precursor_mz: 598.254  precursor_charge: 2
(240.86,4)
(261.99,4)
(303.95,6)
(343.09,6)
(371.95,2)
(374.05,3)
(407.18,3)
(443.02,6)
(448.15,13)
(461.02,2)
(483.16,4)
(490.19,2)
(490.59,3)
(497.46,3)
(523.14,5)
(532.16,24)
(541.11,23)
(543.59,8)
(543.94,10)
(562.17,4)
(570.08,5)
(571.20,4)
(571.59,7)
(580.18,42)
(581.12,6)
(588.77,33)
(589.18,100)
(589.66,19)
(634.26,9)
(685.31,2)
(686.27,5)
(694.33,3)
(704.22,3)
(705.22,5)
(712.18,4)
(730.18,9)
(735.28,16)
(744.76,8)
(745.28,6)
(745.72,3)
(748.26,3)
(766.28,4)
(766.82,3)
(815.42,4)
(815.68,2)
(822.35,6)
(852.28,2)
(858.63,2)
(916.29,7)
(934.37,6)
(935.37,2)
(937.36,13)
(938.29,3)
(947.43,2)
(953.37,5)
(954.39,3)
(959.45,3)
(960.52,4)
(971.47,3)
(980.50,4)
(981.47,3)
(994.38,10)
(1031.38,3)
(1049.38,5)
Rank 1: GGSGN[+0.9840]STWWDK
Conf.: almost certain, 99%
Modifications: deamidation on N5
Calculated mass: 1194.4942 Da
Explained intensity: 50%
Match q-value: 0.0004
Observed mass: 1194.493 Da
Fragment ions:
- p-H2O++, 589.18
- y9-H2O++, 532.16
- y9++, 541.11
- y5+, 735.28
- y7+, 937.36
- y3+, 448.15
- y8+, 994.38
- b8-H2O+, 730.18
- y4+, 634.26
- b9-H2O+, 916.29
- b9+, 934.37
- y6+, 822.35
- b6-H2O+, 443.02
- b10+, 1049.38
- b7+, 562.17
- b10-H2O+, 1031.38
- b8+, 748.26
- b5+, 374.05
- y7+ isotope, 938.29
- b9+ isotope, 935.37

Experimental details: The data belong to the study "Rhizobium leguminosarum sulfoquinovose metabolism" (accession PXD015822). Taxonomy: Rhizobium cf. leguminosarum. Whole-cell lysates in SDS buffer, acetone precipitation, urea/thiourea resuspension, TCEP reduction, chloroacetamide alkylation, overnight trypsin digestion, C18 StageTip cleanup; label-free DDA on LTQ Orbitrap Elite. Experimental condition: material: whole cell lysate; treatment: sulfoquinovose. The digestion used trypsin. Acquired on LTQ Orbitrap Elite with CID. The fragment scans are low resolution (about ±0.5 m/z).